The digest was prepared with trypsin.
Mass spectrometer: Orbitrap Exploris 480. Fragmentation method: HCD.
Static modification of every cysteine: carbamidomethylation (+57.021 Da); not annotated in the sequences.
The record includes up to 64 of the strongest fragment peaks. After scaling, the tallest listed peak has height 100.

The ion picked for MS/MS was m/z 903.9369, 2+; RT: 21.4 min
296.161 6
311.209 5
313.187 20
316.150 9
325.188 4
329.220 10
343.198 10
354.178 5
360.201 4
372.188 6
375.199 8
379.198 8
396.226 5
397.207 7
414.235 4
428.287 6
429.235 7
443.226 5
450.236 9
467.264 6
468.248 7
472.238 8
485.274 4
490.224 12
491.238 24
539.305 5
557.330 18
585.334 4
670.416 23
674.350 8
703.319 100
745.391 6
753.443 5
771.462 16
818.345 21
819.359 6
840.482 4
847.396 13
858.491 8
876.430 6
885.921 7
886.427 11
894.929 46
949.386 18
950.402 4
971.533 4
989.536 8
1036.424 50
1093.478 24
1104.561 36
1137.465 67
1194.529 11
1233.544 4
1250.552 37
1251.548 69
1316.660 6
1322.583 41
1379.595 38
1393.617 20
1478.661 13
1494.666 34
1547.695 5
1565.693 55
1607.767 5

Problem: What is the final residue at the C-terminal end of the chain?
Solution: That is arginine (R).

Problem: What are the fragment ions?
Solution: 360.201 = y3 | 491.238 = y4 | 703.319 = y6 | 818.345 = y7 | 949.386 = y8 | 1036.424 = y9 | 1137.465 = y10 | 1250.552 = y11 | 1379.595 = y12 | 1478.661 = y13 | 1565.693 = y14 | 847.396 = y15^2+ | 329.220 = b3 | 428.287 = b4 | 557.330 = b5 | 670.416 = b6 | 771.462 = b7 | 858.491 = b8 | 989.536 = b9 | 1104.561 = b10 | 1547.695 = y14-18 | 311.209 = b3-18 | 840.482 = b8-18 | 971.533 = b9-18 | 894.929 = precursor-18^2+ | 316.150 = int. SVE | 429.235 = int. SVEL

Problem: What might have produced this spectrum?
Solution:
#1 LKSVELTSMDPDMQGR, probability 0.99

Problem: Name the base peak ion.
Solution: The ion y6 gives the peak at m/z 703.319; it corresponds to the last 6 residues (PDMQGR), charge 1+.

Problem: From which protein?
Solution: Uncharacterized protein (MXAN_0742, Q1DEB5), residues 161 to 176.